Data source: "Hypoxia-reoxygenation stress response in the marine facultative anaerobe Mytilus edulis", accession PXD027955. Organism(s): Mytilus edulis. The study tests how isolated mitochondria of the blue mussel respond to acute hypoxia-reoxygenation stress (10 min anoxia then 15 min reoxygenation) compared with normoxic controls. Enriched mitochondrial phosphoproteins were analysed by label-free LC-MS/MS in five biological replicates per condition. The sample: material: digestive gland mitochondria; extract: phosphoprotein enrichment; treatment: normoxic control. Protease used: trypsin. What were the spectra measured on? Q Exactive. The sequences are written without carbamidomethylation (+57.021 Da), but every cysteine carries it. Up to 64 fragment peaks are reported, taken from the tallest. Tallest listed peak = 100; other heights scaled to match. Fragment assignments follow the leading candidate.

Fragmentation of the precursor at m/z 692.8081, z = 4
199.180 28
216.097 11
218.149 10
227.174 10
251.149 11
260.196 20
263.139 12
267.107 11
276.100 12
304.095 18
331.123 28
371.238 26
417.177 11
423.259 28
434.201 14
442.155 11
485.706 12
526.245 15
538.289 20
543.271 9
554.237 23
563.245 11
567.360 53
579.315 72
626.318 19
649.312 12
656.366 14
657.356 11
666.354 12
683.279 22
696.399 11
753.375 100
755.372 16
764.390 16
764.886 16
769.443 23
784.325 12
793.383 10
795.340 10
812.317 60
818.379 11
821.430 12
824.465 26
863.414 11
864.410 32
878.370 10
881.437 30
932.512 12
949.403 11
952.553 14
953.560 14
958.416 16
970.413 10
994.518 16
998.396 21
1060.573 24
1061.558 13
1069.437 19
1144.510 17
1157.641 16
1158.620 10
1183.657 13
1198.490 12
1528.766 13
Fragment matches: 260.196 y2, 423.259 y3, 538.289 y4, 753.375 y6, 881.437 y7, 994.518 y8, 304.095 b2, 417.177 b3, 554.237 b4, 683.279 b5, 812.317 b6, 998.396 b7, 1069.437 b8, 1198.490 b9, 649.312 y5-NH3, 864.410 y7-NH3, 276.100 a2, 526.245 a4, 784.325 a6, 331.123 int SQD
Candidate: CE(+14.02)IHEEWAEGKEDM(+15.99)LQSQDYLK [0.90]
Calculated monoisotopic mass: 2767.2105 Da | Bond coverage: 14 of 21 | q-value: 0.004 | Order not shown by the fragments: C1-E2, G10-M14, S17-Q18, L21-K22